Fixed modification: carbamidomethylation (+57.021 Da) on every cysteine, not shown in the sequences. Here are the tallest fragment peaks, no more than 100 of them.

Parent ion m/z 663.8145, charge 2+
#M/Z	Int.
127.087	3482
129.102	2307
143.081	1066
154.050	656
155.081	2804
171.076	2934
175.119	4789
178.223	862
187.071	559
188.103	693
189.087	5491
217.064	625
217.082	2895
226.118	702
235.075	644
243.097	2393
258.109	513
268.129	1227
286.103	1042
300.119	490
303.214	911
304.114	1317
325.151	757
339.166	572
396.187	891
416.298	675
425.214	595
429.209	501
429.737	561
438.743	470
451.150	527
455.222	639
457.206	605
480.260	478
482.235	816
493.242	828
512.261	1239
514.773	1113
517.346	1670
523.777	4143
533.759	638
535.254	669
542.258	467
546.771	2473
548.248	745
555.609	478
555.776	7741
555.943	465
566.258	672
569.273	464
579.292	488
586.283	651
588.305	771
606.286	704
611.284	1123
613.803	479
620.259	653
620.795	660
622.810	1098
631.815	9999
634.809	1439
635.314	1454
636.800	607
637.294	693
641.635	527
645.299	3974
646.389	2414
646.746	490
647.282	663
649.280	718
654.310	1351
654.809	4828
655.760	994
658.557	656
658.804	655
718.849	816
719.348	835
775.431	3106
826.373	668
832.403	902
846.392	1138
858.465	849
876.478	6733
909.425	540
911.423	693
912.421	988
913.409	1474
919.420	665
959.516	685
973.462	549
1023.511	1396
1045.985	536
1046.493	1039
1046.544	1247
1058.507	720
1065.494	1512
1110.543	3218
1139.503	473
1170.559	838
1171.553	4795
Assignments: 175.119 [y1] | 303.214 [y2] | 416.298 [y3] | 517.346 [y4] | 646.389 [y5] | 775.431 [y6] | 876.478 [y7] | 438.743 [y7^2] | 1023.511 [y8] | 512.261 [y8^2] | 1110.543 [y9] | 555.776 [y9^2] | 217.082 [b2] | 304.114 [b3] | 451.150 [b4] | 858.465 [y7-H2O] | 429.737 [y7-H2O^2] | 959.516 [y8-CH4SO] | 480.260 [y8-CH4SO^2] | 1046.544 [y9-CH4SO] | 523.777 [y9-CH4SO^2] | 546.771 [y9-H2O^2] | 286.103 [b3-H2O] | 189.087 [a2] | 631.815 [parent-CH4SO^2] | 654.809 [parent-H2O^2]
Suggested sequence: SESM(ox)TEETLKR - very strong
Mods: oxidation on M4
Molecular formula: C52H91N15O23S
Calculated monoisotopic mass: 1325.6133 Da
Precursor error: +0.9 ppm
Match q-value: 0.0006
Source protein: Carbamoyl-phosphate synthase [ammonia], mitochondrial (CPS1, P31327)
Protein positions: 896-906
Organism: Homo sapiens
Termini: one end was not made by the enzyme

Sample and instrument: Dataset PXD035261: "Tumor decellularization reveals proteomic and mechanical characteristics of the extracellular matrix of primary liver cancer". The specimen is from Homo sapiens. Digested with trypsin. Setup: Orbitrap Fusion Lumos, HCD.